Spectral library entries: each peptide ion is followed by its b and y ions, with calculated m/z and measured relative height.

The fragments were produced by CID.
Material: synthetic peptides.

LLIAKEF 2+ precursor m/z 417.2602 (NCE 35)
166.086 0.02 "y1"
227.175 0.43 "b2"
295.129 0.02 "y2"
304.176 0.04 "y5^2"
340.259 0.07 "b3"
423.224 0.02 "y3"
494.261 0.20 "y4"
607.345 1.00 "y5"
668.434 0.03 "b6"
720.429 0.03 "y6"

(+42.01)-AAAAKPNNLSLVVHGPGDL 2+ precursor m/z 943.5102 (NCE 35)
327.166 0.14 "b4"
401.203 0.10 "y4"
447.246 0.02 "b9^2"
453.756 0.01 "y9^2"
455.261 0.02 "b5"
458.225 0.21 "y5"
547.304 0.02 "b11^2"
552.314 0.02 "b6"
553.814 0.02 "y11^2"
595.283 0.32 "y6"
596.838 0.07 "b12^2"
666.357 0.03 "b7"
667.857 0.02 "y13^2"
694.352 0.20 "y7"
714.902 0.16 "b14^2"
716.383 0.07 "y14^2"
743.412 0.16 "b15^2"
780.400 0.19 "b8"
791.939 0.02 "b16^2"
793.420 0.11 "y8"
815.949 0.05 "y16^2"
820.449 0.06 "b17^2"
851.468 0.05 "y17^2"
877.963 0.37 "b18^2"
886.986 0.23 "y18^2"
893.484 0.05 "b9"
906.504 0.08 "y9"
980.516 0.02 "b10"
993.536 0.15 "y10"
1093.600 0.03 "b11"
1106.620 0.05 "y11"
1192.668 0.05 "b12"
1220.663 0.03 "y12"
1291.737 0.12 "b13"
1334.706 0.03 "y13"
1428.796 0.29 "b14"
1431.759 1.00 "y14"
1485.817 0.07 "b15"
1559.854 0.06 "y15"
1630.891 0.02 "y16"

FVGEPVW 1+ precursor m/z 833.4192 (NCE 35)
304.166 0.05 "y2"
401.218 1.00 "y3"
433.208 0.07 "b4"
530.261 0.09 "y4"
587.282 0.12 "y5"
629.329 0.83 "b6"
686.351 0.02 "y6"

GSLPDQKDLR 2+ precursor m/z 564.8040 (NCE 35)
175.119 0.08 "y1"
258.145 0.05 "b3"
288.203 1.00 "y2"
330.195 0.01 "y5^2"
355.198 0.01 "b4"
363.693 0.01 "b7^2"
387.709 0.02 "y6^2"
403.230 0.03 "y3"
436.235 0.67 "y7^2"
470.225 0.07 "b5"
477.748 0.01 "b9^2"
492.777 0.10 "y8^2"
531.325 0.05 "y4"
536.293 0.07 "y9^2"
598.283 0.02 "b6"
659.383 0.07 "y5"
726.378 0.02 "b7"
774.410 0.03 "y6"
841.405 0.79 "b8"
871.463 0.22 "y7"
954.489 0.05 "b9"

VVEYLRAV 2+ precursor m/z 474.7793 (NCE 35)
189.123 0.04 "y2"
199.144 0.35 "b2"
328.187 0.12 "b3"
345.224 0.13 "y3"
375.711 0.05 "y6^2"
380.721 0.03 "b6^2"
416.240 0.09 "b7^2"
425.245 0.06 "y7^2"
458.309 0.17 "y4"
491.250 0.05 "b4"
604.334 0.06 "b5"
621.372 0.29 "y5"
750.414 1.00 "y6"
760.435 0.07 "b6"
831.472 0.05 "b7"
849.483 0.02 "y7"

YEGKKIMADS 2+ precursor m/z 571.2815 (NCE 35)
221.077 0.03 "y2"
293.113 0.17 "b2"
332.670 0.01 "y6^2"
350.135 0.02 "b3"
396.718 0.01 "y7^2"
423.154 0.05 "y4"
425.229 0.21 "y8^2"
461.247 0.13 "b8^2"
478.230 0.07 "b4"
489.750 0.07 "y9^2"
518.760 1.00 "b9^2"
536.238 0.09 "y5"
606.325 0.03 "b5"
664.333 0.09 "y6"
719.409 0.09 "b6"
792.428 0.04 "y7"
849.450 0.44 "y8"
850.449 0.25 "b7"
921.486 0.07 "b8"
978.492 0.01 "y9"
1036.513 0.01 "b9"

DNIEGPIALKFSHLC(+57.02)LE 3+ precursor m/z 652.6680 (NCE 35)
230.077 0.11 "b2"
343.161 0.06 "b3"
472.204 0.04 "b4"
573.802 0.01 "y9^2"
609.321 0.02 "y10^2"
643.343 0.02 "b12^2"
714.389 0.08 "y12^2"
742.900 0.66 "y13^2"
807.421 1.00 "y14^2"
848.430 0.03 "b15^2"
863.963 0.50 "y15^2"
905.419 0.09 "y7"

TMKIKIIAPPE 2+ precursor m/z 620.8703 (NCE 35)
233.095 0.02 "b2"
245.113 0.30 "y2"
342.166 0.88 "y3"
361.190 0.04 "b3"
413.203 0.19 "y4"
440.779 0.01 "y8^2"
474.274 0.16 "b4"
498.817 0.06 "b9^2"
504.826 0.34 "y9^2"
526.287 0.05 "y5"
547.344 0.06 "b10^2"
570.346 0.04 "y10^2"
602.369 0.12 "b5"
639.371 0.03 "y6"
715.453 0.06 "b6"
767.466 0.18 "y7"
828.538 0.35 "b7"
880.550 0.20 "y8"
899.575 1.00 "b8"
996.627 0.16 "b9"
1008.645 0.11 "y9"

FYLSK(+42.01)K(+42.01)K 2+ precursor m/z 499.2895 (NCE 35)
311.139 0.45 "b2"
317.218 0.04 "y2"
344.224 0.08 "y5^2"
424.223 0.13 "b3"
425.755 0.05 "y6^2"
426.237 0.02 "b6^2"
487.324 0.06 "y3"
511.255 0.01 "b4"
574.356 0.46 "y4"
681.361 0.01 "b5"
687.440 1.00 "y5"
850.503 0.04 "y6"
851.466 0.05 "b6"

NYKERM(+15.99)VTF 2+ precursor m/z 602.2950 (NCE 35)
267.134 0.22 "y2"
268.129 0.07 "b4^2"
278.114 0.20 "b2"
346.180 0.01 "b5^2"
366.202 0.04 "y3"
399.694 0.06 "y6^2"
406.208 0.07 "b3"
463.742 0.62 "y7^2"
469.232 0.49 "b7^2"
513.238 0.09 "y4"
519.755 1.00 "b8^2"
535.251 0.22 "b4"
545.273 0.49 "y8^2"
669.339 0.21 "y5"
691.352 0.05 "b5"
798.381 0.41 "y6"
838.388 0.06 "b6"
926.476 0.31 "y7"
937.456 0.22 "b7"
1038.504 0.01 "b8"